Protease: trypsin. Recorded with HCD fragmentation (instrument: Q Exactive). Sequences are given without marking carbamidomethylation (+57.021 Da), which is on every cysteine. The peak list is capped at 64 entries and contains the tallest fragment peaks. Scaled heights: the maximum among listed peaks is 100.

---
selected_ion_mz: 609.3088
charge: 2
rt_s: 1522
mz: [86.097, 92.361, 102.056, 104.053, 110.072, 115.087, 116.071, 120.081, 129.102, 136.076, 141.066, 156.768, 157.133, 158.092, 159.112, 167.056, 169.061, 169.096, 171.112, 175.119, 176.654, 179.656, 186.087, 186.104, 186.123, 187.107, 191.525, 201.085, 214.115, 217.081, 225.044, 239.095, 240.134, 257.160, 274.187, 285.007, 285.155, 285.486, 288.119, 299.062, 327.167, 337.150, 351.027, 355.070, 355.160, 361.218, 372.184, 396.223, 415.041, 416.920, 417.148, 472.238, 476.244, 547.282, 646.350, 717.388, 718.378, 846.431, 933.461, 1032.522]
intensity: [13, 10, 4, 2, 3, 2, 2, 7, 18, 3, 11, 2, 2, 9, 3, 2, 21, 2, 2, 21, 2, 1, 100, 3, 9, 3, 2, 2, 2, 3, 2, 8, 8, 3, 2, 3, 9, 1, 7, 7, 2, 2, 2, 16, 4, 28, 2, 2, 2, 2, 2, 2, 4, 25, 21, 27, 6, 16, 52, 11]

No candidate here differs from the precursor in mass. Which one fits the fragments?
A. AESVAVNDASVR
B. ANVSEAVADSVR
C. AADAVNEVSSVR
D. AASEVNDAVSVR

Candidate B. Matched b and y ions stand at 6 for A, 13 for B, 3 for C and 4 for D.

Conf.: very strong, 99%
Marked peaks: 102.06 imm(E), 158.09 a2, 159.11 int. VS-CO, 169.06 b2-NH3, 169.10 int. VS-H2O, 171.11 int. AV, 175.12 y1, 186.09 b2, 187.11 int. VS, 201.09 int. EA, 217.08 int. SE, 257.16 a3, 274.19 y2, 285.16 b3, 288.12 int. SEA, 355.16 b4-NH3, 361.22 y3, 372.18 b4, 476.24 y4, 547.28 y5, 646.35 y6, 717.39 y7, 846.43 y8, 933.46 y9, 1032.52 y10